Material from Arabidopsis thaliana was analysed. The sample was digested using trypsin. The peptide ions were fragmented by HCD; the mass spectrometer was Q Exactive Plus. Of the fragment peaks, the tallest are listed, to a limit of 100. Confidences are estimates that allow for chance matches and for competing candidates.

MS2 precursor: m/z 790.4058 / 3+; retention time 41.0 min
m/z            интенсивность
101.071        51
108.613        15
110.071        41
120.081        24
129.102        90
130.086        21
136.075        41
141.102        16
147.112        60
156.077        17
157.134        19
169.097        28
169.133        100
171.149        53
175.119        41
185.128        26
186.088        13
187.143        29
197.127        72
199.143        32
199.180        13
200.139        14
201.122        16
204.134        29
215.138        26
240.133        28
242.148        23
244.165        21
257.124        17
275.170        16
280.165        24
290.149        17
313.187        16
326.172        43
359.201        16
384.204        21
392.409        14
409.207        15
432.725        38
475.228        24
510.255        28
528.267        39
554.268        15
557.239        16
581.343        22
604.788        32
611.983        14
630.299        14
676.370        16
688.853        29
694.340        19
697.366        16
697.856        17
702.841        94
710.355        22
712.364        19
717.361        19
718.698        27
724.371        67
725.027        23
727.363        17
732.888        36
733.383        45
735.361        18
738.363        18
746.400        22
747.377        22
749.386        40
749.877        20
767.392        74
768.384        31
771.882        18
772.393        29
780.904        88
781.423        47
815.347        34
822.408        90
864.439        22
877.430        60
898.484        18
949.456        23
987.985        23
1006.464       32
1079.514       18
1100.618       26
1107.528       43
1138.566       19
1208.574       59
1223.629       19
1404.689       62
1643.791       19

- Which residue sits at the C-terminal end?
  Lysine, i.e. K.

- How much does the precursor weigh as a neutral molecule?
  2368.196 Da [(m/z − 1.00728) × 3].

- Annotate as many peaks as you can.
  129.102 y1-H2O, 130.086 y1-NH3, 147.112 y1, 171.149 a2, 199.143 b2, 240.133 internal-PAA, 326.172 internal-PVE, 528.267 internal-PVETT, 554.268 y8++, 604.788 y9++, 694.340 y11-NH3++, 702.841 y11++, 738.363 y12++, 822.408 y14++, 877.430 y6, 987.985 y17++, 1006.464 y7, 1107.528 y8, 1208.574 y9, 1404.689 y11, 1643.791 y14

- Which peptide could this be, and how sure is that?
  VVPVETTPAAPVTTETK[GG]EEEK
Chance of being right: 0.98